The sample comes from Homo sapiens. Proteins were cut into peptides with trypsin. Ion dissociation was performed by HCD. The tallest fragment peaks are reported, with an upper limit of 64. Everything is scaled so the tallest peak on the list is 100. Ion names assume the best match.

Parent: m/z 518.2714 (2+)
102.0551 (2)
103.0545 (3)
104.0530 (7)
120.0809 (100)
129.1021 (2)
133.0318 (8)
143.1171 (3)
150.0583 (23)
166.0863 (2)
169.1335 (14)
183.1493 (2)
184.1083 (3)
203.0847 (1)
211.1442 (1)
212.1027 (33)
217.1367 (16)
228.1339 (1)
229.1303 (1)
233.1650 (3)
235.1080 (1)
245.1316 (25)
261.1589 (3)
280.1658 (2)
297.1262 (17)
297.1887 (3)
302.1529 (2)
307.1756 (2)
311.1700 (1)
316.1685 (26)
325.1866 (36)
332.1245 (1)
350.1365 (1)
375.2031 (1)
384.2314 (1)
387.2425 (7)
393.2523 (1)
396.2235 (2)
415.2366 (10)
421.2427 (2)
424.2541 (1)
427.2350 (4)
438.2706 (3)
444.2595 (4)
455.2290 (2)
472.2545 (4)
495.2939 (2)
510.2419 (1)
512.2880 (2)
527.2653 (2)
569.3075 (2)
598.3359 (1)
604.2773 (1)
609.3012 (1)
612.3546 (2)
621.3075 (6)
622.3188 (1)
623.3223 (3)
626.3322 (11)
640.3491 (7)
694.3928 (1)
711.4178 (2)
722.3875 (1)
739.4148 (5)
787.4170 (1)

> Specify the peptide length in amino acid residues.
Peptide length = 9 residues.

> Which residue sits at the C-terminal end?
Methionine, M.

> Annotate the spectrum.
y1 +M 150.0583
y2 +F 297.1262
y5 +PNL 621.3075
b2 +LM 245.1316
b3 +A 316.1685
b4 +V 415.2366
b5 +P 512.2880
b6 +N 626.3322
b7 +L 739.4148
y5-NH3 604.2773
b6-NH3 609.3012
b7-NH3 722.3875
a2 217.1367
a4 387.2425
a6 598.3359
a7 711.4178
int(PN-CO) 184.1083
int(MA) 203.0847
int(PN) 212.1027
int(NL) 228.1339
int(LF-CO) 233.1650
int(LF) 261.1589
int(MAV) 302.1529
int(VPN) 311.1700
int(PNL) 325.1866
int(NLF) 375.2031
int(VPNL) 424.2541
int(PNLF) 472.2545
Imm-M 104.0530
Imm-F 120.0809

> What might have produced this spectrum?
LMAVPNLFM
P(correct): 99%

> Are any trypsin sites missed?
Missed sites: 0.

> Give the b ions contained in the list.
b2, b3, b4, b5, b6 and b7.

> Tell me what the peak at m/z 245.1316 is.
The signal at m/z 245.1316 corresponds to b2, namely the first 2 residues (LM), charge 1+.